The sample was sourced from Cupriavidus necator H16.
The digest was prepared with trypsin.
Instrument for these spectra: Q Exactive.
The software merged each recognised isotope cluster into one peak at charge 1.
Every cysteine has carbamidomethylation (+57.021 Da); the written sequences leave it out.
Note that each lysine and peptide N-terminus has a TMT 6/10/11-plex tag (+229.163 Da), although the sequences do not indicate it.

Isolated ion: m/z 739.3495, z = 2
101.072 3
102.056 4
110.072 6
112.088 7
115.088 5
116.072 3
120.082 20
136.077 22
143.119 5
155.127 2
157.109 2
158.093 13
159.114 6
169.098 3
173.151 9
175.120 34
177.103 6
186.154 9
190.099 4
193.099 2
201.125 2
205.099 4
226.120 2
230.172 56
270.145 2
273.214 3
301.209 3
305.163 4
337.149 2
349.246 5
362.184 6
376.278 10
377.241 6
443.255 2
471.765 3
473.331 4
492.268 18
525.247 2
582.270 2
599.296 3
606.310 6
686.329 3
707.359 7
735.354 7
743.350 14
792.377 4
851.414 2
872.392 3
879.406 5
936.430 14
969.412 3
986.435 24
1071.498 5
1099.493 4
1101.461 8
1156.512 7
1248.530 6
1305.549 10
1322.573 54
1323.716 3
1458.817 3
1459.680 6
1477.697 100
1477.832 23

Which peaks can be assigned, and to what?
E immonium	102.056
R-NH3 immonium	112.088
F immonium	120.082
Y immonium	136.077
y1-H2O	157.109
y1-NH3	158.093
y1	175.120
whole tag	230.172
y2-NH3	305.163
a1	349.246
y3-NH3	362.184
b1	377.241
b2	492.268
y4-NH3	525.247
y5-NH3	582.270
y5	599.296
b3	606.310
y6	686.329
a4	707.359
b4	735.354
y7	743.350
b5	792.377
a6	851.414
y8	872.392
b6	879.406
b7	936.430
y9-NH3	969.412
y9	986.435
a8	1071.498
b8	1099.493
y10	1101.461
b9	1156.512
precursor	1477.697

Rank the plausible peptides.
* FDNEGSGYGFR (very high, 99%)